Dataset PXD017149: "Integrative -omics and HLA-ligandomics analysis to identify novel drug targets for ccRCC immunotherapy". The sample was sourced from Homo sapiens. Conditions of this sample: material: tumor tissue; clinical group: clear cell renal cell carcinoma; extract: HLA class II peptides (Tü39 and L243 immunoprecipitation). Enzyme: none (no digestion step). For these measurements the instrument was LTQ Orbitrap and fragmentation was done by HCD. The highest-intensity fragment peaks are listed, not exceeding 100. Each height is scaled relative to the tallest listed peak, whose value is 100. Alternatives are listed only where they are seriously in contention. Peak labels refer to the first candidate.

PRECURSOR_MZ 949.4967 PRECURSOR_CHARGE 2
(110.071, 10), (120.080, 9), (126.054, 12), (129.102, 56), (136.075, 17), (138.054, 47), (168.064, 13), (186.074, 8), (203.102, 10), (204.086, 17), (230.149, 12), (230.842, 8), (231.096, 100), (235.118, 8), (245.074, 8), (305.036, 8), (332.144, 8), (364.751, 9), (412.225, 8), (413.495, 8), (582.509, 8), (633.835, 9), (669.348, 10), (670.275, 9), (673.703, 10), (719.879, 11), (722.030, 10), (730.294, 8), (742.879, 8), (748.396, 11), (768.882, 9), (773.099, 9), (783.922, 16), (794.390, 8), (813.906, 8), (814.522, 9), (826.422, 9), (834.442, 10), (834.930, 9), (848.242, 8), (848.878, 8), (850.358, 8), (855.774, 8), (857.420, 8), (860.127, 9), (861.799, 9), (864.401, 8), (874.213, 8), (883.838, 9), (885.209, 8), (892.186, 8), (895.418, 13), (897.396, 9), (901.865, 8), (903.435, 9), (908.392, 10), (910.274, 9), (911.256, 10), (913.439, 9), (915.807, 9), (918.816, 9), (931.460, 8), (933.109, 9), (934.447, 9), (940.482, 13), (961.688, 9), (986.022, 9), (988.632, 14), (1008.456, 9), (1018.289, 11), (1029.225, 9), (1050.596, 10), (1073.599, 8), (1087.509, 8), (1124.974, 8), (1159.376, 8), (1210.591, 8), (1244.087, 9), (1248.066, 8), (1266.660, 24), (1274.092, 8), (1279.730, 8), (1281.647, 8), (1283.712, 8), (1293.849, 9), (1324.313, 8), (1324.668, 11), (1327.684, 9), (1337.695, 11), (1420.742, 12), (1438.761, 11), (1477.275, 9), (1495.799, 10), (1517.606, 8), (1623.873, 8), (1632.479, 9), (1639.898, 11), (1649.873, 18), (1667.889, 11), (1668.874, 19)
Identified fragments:
| m/z | ion |
|---|---|
| 230.15 | b2 |
| 231.10 | y2 |
| 332.14 | y3 |
| 742.88 | y14++ |
| 748.40 | b14++ |
| 783.92 | b15++ |
| 834.44 | b16++ |
| 834.93 | y16++ |
| 940.48 | parent-H2O++ |
| 1279.73 | b12 |
| 1495.80 | b14 |
| 1639.90 | a16 |
| 1649.87 | b16-H2O |
| 1667.89 | b16 |
Candidate peptides:
1) TKPSPRLGELTVTDATPD	90%
Elemental formula: C81H136N22O30
Mass error: -0.2 ppm
Share of listed intensity explained: 21%
Backbone bonds with an ion: 6 of 17
Source protein: Tenascin-X (TNXB, P22105)
Location: 3352-3369
Order not shown by the fragments: T1-K2, P3-S4, P5-V12, T13-D14, P17-D18